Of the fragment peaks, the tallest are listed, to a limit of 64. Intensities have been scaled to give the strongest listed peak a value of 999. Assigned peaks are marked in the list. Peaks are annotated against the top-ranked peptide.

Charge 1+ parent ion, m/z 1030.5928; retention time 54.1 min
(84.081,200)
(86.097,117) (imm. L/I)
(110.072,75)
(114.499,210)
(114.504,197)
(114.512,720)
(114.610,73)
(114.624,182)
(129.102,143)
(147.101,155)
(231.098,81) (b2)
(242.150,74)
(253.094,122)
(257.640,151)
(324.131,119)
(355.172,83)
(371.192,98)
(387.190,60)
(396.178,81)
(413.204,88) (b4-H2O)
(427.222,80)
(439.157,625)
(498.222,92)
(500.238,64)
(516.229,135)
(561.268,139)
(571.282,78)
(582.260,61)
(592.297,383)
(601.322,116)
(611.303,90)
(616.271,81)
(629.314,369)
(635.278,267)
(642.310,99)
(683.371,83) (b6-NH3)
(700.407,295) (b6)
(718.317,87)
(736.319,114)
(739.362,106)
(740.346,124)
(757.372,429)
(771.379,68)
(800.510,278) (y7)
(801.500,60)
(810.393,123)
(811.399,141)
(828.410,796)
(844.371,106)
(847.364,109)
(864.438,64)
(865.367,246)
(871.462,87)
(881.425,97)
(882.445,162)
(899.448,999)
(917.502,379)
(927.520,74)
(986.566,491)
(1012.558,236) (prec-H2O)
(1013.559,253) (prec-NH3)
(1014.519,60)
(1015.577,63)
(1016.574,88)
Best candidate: TETVLRQAI (confidence 0.90)
Chemical formula: C44H79N13O15
Calculated monoisotopic mass: 1029.5819 Da
Bond coverage: 2 of 8
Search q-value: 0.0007
Protein: Elongation factor 2 (EEF2, P13639)
Location: 139-147
Precursor neutral mass: 1029.586 Da
Further peaks fit a co-eluting peptide: KEEELQAAL (1+), giving b3 387.190, b4 516.229, b5 629.314, b6 757.372, b7 828.410, b8 899.448

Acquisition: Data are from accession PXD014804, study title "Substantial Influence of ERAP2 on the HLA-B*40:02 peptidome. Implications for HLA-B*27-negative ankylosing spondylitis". In terms of species, the sample is from Homo sapiens. The sample: strain: HMy2.C1R transfected with HLA-B*40:02; material: B lymphoblastoid cells; extract: HLA class I-bound peptides (W6/32 immunoaffinity, acid elution). Was there a digestion step? No, the peptides were measured without protease treatment. Measured on Q Exactive (HCD).